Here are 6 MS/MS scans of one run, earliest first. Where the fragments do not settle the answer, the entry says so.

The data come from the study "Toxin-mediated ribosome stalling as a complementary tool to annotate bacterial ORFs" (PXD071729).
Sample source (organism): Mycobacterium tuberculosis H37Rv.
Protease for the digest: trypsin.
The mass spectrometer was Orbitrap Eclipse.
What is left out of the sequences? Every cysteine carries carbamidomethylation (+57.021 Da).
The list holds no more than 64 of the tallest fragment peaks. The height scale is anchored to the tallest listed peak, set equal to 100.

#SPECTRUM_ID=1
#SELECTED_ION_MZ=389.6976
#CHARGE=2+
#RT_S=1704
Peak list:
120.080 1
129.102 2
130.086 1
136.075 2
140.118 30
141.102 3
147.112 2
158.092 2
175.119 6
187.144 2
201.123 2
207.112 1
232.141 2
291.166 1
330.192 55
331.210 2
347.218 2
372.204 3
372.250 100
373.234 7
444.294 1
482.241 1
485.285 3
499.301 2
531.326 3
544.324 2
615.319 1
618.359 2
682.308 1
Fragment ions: y1-NH3 158.09, y1 175.12, y2 232.14, y3 331.21, y4 444.29, y5 531.33, y6 618.36
Best match: CSSLVGR (prob. 90%)
Precursor mass error: +0.4 ppm

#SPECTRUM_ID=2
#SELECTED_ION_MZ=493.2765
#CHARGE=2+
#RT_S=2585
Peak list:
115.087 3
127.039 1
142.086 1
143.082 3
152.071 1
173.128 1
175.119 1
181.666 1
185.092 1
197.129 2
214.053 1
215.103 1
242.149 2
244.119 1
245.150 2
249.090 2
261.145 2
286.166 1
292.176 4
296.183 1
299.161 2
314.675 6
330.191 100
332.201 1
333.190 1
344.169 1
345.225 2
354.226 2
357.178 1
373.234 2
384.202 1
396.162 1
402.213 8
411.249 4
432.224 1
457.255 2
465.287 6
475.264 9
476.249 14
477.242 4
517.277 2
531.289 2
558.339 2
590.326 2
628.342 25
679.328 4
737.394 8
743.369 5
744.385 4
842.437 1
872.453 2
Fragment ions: y1 175.12, b3 242.15, y6 558.34, y10 872.45
Best match: LGAGEAVVGGR (prob. 65%); alternatively IGQVQDIGR (prob. 25%)
Probably co-isolated: AAVDPGEGLR (2+, m/z 492.76): b2 143.08, y3 345.23, b4 357.18, y5 531.29, y6 628.34, y7 743.37, y8 842.44

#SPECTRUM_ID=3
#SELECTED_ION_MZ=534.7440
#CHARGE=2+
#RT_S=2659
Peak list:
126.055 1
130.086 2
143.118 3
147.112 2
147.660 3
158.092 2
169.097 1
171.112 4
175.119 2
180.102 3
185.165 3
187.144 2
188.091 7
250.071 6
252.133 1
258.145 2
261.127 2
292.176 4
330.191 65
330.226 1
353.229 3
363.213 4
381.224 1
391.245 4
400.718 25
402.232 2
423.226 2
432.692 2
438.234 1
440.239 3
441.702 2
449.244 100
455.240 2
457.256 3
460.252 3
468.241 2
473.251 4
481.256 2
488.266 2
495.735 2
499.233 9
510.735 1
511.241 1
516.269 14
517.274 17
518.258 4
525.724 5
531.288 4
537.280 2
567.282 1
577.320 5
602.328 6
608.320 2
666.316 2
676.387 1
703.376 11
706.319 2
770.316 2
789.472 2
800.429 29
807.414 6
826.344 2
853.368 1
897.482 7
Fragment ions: a2 158.09, y1 175.12, y6-CH4SO 706.32, y6 770.32
Best match: NALSTEM[Oxidation]MR (prob. 50%); alternatively NALSTEMM[Oxidation]R (prob. 40%)
Probably co-isolated: VAPPTAAEVGR (2+, m/z 534.30): b2 171.11, y4 460.25, y5 531.29, y6 602.33, y7 703.38, y8 800.43, y9 897.48

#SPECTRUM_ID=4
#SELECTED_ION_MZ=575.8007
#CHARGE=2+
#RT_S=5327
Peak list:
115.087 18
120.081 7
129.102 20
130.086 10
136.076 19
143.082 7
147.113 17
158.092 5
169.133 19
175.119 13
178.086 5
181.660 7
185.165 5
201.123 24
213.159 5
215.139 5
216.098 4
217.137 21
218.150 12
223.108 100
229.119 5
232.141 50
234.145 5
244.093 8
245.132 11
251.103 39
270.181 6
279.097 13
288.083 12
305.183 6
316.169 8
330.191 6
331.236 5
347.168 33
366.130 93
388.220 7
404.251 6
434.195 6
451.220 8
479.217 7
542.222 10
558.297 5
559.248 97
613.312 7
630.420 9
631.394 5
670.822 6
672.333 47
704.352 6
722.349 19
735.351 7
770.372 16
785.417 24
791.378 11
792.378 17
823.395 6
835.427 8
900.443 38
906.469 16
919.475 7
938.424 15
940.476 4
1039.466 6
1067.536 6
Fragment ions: y1-H2O 129.10, y1-NH3 130.09, imm Y 136.08, y1 147.11, a2 217.14, y2 234.15, b2 245.13, b3 316.17, y4 388.22, y8 722.35, y9 835.43, y10 906.47
Best match: IMAIGGGYGPSK (prob. 90%)
Precursor mass error: +1.4 ppm
Probably co-isolated: SYDILPDDGR (2+, m/z 575.77): y1 175.12, y2 232.14, b2 251.10, y3 347.17, b3 366.13, b4 479.22, y5 559.25, y6 672.33, y7 785.42, y8 900.44

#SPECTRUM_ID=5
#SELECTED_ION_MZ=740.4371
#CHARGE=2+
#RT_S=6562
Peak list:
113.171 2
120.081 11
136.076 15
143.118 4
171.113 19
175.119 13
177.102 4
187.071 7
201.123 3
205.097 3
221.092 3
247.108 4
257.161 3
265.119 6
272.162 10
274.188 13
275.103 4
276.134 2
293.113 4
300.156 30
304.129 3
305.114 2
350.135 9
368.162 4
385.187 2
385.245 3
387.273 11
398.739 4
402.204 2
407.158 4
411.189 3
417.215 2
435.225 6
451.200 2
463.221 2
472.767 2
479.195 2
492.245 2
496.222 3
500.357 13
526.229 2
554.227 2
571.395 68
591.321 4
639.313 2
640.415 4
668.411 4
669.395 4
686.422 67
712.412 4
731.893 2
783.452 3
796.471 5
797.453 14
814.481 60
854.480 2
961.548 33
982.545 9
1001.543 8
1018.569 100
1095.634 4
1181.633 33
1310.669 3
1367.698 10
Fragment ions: y1 175.12, b2 201.12, b3 272.16, b4 385.25, y7 712.41, y8 783.45, y9 854.48, y11 982.55, y12 1095.63
Best match: SLAIIGAAAGAQLAPR (prob. 90%)
Precursor mass error: +1.8 ppm

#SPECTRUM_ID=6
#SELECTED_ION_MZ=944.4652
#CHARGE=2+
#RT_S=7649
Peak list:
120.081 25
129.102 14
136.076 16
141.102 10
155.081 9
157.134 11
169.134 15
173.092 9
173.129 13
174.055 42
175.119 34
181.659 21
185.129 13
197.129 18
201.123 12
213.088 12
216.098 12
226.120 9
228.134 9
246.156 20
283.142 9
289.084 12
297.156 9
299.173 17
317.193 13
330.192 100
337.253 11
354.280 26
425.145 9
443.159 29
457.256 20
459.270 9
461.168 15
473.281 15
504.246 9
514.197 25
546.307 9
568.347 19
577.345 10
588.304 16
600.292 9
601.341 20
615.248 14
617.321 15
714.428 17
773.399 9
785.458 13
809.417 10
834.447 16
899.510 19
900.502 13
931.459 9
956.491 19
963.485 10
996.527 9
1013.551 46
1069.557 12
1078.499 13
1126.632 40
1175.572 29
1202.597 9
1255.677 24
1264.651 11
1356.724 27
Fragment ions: imm F 120.08, y1 175.12, y2 246.16, y3 317.19
Best match: [Acetyl]-MIGFAPVSTPDAAAEAAAR (prob. 90%)
Precursor mass error: -2.0 ppm